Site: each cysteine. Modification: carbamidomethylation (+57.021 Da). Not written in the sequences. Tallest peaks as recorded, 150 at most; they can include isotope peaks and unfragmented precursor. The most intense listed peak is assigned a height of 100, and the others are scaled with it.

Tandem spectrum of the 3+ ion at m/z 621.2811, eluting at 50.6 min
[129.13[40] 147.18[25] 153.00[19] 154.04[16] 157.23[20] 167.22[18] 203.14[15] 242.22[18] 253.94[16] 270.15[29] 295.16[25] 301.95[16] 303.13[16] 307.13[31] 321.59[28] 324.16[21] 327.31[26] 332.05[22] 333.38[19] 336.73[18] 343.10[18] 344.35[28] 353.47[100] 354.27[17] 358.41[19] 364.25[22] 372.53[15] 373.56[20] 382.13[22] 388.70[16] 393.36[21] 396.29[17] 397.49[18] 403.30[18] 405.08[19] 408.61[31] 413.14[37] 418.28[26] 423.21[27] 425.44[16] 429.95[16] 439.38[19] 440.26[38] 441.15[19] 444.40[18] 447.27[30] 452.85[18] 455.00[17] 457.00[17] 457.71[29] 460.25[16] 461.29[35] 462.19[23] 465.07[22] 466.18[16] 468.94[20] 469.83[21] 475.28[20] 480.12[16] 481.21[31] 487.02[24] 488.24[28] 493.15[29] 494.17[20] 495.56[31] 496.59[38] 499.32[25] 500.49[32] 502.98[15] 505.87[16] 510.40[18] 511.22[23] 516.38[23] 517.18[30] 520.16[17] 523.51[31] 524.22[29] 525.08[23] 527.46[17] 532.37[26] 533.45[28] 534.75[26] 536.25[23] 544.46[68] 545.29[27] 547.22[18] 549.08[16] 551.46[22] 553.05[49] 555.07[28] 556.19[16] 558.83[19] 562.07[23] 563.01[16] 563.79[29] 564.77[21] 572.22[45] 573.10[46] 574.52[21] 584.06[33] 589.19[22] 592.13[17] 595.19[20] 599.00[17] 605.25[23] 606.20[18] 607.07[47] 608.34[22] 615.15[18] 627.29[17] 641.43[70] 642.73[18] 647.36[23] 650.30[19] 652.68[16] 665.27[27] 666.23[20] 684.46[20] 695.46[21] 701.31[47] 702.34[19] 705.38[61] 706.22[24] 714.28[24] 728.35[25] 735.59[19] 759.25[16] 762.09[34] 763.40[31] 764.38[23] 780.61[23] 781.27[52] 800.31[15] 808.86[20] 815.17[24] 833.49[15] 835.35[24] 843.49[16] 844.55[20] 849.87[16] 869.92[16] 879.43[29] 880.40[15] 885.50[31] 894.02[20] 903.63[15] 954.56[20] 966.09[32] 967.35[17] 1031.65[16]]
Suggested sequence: RLSTSSS[+79.9663]PSSSPM[+15.9949]SAQR, weak; else RLSTSS[+79.9663]SPSSSPM[+15.9949]SAQR, very weak; else RLSTSSSPSSS[+79.9663]PM[+15.9949]SAQR, very weak; else RLSTS[+79.9663]SSPSSSPM[+15.9949]SAQR, very weak
The site of the modification is ambiguous.
Precursor neutral mass: 1860.821 Da
What each peak is (best match):
- 461.29: y(4)
- 608.34: y(5)
- 705.38: y(6)
- 879.43: y(8)
- 532.37: y(10)++
- 270.15: b(2)
- 780.61: b(15)++
- 885.50: b(9)-H3PO4
- 129.13: a(1)
- 701.31: b(13)++ or b(7)-H3PO4
- 844.55: b(16)++ or y(16)-H2O++
- 706.22: y(6) iso1
- 880.40: y(8) iso1

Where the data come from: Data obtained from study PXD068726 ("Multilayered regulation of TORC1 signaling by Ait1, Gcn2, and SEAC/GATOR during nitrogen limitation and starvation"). Species of origin: Saccharomyces cerevisiae. Proteins were cut into peptides with trypsin. MS instrument: Orbitrap Fusion Lumos. MS2 resolution: low (0.5 m/z tolerance).